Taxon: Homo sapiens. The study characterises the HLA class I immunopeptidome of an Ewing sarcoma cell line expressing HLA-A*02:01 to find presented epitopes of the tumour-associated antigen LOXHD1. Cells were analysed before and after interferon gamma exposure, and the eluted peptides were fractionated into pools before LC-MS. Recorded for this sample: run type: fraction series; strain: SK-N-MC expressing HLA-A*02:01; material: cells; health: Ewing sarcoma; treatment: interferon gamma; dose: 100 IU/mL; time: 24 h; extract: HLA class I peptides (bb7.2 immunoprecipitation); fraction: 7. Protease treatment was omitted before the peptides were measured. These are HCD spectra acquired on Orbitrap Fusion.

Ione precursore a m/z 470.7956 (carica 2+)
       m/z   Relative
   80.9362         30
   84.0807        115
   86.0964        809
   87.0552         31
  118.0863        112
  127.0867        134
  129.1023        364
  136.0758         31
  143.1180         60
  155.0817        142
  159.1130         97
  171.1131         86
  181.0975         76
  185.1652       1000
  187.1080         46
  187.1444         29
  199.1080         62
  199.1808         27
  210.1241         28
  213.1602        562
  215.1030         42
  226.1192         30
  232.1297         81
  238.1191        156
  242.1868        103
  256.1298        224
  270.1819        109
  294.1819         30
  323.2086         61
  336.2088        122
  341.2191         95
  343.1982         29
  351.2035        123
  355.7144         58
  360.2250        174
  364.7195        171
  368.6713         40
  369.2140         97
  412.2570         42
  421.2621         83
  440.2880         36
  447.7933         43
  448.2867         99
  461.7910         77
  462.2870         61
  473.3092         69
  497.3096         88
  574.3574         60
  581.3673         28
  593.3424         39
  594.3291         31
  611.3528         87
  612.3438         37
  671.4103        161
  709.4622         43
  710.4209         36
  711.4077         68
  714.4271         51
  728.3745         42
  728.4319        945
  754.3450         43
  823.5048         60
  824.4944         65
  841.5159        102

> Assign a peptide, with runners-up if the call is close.
1. VLGPTLKNV (0.99)

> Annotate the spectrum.
* 118.0863 = y1
* 232.1297 = y2
* 360.2250 = y3
* 473.3092 = y4
* 574.3574 = y5
* 671.4103 = y6
* 336.2088 = y6 2+
* 728.4319 = y7
* 364.7195 = y7 2+
* 841.5159 = y8
* 421.2621 = y8 2+
* 213.1602 = b2
* 270.1819 = b3
* 581.3673 = b6
* 709.4622 = b7
* 823.5048 = b8
* 412.2570 = b8 2+
* 215.1030 = y2-NH3
* 343.1982 = y3-NH3
* 710.4209 = y7-H2O
* 711.4077 = y7-NH3
* 355.7144 = y7-H2O 2+
* 824.4944 = y8-NH3
* 185.1652 = a2
* 242.1868 = a3
* 461.7910 = p-H2O 2+
* 462.2870 = p-NH3 2+
* 127.0867 = int GP-CO
* 143.1180 = int LG-CO
* 155.0817 = int GP
* 171.1131 = int LG
* 181.0975 = int PT-H2O
* 199.1080 = int PT
* 238.1191 = int GPT-H2O
* 256.1298 = int GPT
* 369.2140 = int LGPT
* 440.2880 = int PTLK
* 84.0807 = imm. K-NH3
* 86.0964 = imm. L/I
* 87.0552 = imm. N

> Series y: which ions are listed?
y1, y2, y3, y4, y5, y6, y7 and y8.

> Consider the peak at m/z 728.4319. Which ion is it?
m/z 728.4319 is labelled y7, which refers to the last 7 residues (GPTLKNV), charge 1+.

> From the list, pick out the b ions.
b2, b3, b6, b7 and b8.